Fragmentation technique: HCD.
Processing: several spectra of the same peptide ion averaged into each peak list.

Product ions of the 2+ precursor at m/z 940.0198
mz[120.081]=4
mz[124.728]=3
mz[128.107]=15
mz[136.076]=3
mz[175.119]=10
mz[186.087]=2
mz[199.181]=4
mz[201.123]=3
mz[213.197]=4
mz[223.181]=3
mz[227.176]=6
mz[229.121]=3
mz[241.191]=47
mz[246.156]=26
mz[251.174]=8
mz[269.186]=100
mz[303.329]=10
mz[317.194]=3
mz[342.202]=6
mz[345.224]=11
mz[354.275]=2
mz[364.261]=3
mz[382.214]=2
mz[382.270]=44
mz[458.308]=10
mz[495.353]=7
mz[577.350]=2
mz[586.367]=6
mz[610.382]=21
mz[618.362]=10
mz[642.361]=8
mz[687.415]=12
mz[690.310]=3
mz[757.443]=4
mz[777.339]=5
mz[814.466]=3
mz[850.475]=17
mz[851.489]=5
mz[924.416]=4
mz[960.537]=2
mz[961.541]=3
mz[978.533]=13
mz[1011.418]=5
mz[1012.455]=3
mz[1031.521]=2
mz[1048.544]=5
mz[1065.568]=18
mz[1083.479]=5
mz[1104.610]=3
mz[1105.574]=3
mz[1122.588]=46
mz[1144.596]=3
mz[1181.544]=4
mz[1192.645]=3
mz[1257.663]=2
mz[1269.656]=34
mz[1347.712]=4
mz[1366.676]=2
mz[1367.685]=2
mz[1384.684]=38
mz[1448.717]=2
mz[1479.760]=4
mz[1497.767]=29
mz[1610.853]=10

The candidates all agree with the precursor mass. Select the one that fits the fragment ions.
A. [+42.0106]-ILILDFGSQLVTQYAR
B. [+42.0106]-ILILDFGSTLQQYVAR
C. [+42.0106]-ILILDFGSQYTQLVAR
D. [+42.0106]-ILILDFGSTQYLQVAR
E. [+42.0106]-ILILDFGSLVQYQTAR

C, that is, [+42.0106]-ILILDFGSQYTQLVAR.

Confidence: near certain
Peak annotations:
269.186: b2
241.191: a2
1122.588: y10
382.270: b3
1384.684: y12
1269.656: y11
1497.767: y13
246.156: y2
610.382: b5
1065.568: y9
850.475: y7
128.107: a1
978.533: y8
687.415: y6
345.224: y3
175.119: y1
458.308: y4
1610.853: y14
251.174: b2-H2O
495.353: b4
586.367: y5
342.202: int(ILD)
227.176: int(LI)
1048.544: y9-NH3
851.489: y7 isotope
1479.760: y13-H2O
757.443: b6
199.181: int(LI-CO)
120.081: Imm-F
201.123: int(LD-CO)
229.121: int(LD)
136.076: Imm-Y
814.466: b7
364.261: b3-H2O
1367.685: y12-H2O isotope
1366.676: y12-H2O
354.275: a3